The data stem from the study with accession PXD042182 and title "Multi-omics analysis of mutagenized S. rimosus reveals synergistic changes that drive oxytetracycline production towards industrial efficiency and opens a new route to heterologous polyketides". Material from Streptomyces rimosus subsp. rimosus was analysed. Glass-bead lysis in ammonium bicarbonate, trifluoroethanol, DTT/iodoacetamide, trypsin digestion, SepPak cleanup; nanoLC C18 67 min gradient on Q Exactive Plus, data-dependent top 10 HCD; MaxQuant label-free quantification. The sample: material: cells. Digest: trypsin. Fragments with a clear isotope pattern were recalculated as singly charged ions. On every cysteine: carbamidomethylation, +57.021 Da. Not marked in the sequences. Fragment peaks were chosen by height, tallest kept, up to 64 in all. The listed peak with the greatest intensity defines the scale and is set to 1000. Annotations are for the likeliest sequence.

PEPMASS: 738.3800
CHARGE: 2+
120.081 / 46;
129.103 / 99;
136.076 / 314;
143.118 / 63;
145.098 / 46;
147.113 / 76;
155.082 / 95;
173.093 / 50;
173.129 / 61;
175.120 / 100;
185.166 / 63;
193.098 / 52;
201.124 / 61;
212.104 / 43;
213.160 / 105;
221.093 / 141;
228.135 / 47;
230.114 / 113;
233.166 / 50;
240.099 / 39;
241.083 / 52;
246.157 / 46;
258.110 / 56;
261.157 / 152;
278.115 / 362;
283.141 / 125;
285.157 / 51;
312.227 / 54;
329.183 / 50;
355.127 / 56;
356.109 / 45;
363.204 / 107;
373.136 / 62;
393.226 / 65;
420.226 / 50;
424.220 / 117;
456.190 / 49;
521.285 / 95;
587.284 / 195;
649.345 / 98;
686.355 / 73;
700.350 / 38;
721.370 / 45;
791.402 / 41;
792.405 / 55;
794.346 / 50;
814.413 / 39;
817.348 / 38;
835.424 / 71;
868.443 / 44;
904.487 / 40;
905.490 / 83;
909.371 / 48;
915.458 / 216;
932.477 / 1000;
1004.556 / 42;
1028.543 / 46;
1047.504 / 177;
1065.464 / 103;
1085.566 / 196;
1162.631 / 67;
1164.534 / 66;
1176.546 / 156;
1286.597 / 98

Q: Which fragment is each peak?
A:
- 147.113: y1
- 261.157: y2
- 424.220: y3
- 587.284: y4
- 686.355: y5
- 814.413: y6
- 915.458: y7
- 1028.543: y8
- 1085.566: y9
- 221.093: b2
- 278.115: b3
- 129.103: y1-H2O
- 193.098: a2
- 228.135: int GGL
- 285.157: int GGLG
- 329.183: int TQV
- 136.076: Imm-Y

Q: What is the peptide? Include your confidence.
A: YGGLGLTQVYYNK - high, 99%